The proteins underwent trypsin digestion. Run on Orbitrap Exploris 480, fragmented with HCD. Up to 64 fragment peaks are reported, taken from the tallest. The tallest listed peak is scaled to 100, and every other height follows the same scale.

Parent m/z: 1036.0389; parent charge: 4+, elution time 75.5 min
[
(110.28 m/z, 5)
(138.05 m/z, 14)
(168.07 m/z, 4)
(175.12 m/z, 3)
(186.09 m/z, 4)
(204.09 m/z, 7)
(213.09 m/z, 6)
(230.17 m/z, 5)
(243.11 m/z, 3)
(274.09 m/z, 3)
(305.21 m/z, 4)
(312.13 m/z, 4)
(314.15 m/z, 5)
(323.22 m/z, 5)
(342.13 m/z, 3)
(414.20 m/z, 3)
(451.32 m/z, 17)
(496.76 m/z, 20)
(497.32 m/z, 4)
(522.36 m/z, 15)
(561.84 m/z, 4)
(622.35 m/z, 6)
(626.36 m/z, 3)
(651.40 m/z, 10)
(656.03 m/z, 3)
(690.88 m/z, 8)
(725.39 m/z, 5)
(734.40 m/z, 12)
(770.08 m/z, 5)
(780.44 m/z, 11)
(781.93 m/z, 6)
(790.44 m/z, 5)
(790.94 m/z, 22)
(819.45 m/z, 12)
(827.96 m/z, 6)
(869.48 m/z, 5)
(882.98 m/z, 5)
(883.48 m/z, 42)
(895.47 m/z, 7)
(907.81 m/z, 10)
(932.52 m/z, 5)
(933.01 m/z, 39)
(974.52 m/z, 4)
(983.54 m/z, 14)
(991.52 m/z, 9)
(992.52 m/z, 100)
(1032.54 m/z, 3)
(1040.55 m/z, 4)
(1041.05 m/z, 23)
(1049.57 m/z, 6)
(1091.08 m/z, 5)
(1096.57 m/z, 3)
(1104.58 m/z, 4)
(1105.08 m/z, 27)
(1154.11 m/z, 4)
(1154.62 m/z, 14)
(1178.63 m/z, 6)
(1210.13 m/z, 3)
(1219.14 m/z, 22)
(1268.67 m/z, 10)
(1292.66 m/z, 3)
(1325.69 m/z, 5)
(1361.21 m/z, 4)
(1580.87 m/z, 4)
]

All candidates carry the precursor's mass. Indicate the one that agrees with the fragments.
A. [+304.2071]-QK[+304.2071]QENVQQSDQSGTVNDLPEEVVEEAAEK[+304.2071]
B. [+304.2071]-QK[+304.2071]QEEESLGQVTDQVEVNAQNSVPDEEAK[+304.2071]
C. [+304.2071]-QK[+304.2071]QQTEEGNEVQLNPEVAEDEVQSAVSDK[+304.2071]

Choice B, [+304.2071]-QK[+304.2071]QEEESLGQVTDQVEVNAQNSVPDEEAK[+304.2071].

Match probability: 99%
Peak assignments: [(186.09, "GQ internal"), (213.09, "PD internal"), (243.11, "QN internal"), (305.21, "cleaved tag"), (314.15, "NAQ internal"), (342.13, "PDE internal"), (414.20, "EVNA internal"), (451.32, "y1"), (496.76, "y6++"), (497.32, "b3++"), (522.36, "y2"), (561.84, "b4++"), (626.36, "b5++"), (651.40, "y3"), (690.88, "b6++"), (725.39, "b7-H2O++"), (734.40, "b7++"), (780.44, "y4"), (781.93, "b8-H2O++"), (790.94, "b8++"), (819.45, "b9++"), (883.48, "b10++"), (895.47, "y5"), (933.01, "b11++"), (983.54, "b12++"), (992.52, "y6"), (1032.54, "b13-NH3++"), (1041.05, "b13++"), (1096.57, "b14-NH3++"), (1105.08, "b14++"), (1154.62, "b15++"), (1178.63, "y8"), (1210.13, "b16-H2O++"), (1219.14, "b16++"), (1268.67, "b17++"), (1292.66, "y9"), (1325.69, "b18++"), (1361.21, "b19++"), (1580.87, "b8")]